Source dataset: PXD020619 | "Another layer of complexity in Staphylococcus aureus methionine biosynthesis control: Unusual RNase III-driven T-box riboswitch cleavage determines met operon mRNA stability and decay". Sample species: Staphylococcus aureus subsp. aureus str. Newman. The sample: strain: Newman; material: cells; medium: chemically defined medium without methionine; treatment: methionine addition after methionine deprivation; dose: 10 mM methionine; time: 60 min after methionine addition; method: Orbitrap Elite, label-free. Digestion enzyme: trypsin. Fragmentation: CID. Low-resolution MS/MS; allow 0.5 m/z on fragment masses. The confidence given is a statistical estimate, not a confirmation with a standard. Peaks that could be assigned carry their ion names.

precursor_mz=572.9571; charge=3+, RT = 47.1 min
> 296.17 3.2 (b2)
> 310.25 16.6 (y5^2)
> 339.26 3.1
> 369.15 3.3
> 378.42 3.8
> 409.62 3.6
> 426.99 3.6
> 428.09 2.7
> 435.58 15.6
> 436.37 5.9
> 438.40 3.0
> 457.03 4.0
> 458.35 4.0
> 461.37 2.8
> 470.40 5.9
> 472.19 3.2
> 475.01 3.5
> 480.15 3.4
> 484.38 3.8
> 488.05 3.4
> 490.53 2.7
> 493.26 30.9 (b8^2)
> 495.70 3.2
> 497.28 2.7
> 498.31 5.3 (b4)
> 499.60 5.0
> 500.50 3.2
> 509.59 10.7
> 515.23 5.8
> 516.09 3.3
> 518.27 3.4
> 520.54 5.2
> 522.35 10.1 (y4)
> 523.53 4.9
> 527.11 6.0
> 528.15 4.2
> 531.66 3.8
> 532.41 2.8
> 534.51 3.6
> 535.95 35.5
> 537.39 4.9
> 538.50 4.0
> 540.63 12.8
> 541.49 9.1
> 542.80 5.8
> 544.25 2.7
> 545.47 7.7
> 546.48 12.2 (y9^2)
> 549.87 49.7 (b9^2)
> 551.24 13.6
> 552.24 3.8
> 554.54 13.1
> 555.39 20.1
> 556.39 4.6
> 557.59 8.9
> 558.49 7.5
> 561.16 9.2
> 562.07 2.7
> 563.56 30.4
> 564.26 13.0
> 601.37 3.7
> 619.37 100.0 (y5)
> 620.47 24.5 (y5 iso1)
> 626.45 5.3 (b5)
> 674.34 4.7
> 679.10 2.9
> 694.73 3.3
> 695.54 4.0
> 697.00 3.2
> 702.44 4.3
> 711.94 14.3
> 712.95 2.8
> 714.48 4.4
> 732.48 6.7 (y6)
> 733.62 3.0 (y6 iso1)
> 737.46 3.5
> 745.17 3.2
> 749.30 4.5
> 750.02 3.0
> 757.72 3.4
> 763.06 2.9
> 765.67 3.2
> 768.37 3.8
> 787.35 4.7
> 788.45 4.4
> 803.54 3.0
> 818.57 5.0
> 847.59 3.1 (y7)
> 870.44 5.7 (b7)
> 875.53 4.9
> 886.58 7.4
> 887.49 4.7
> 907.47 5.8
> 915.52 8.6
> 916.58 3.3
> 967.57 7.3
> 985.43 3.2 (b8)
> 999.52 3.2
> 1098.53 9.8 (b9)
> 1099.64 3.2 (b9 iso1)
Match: [Carbamidomethyl]-THTTKEDDIPSFIR - 60% or TH[Carbamidomethyl]TTKEDDIPSFIR - 10%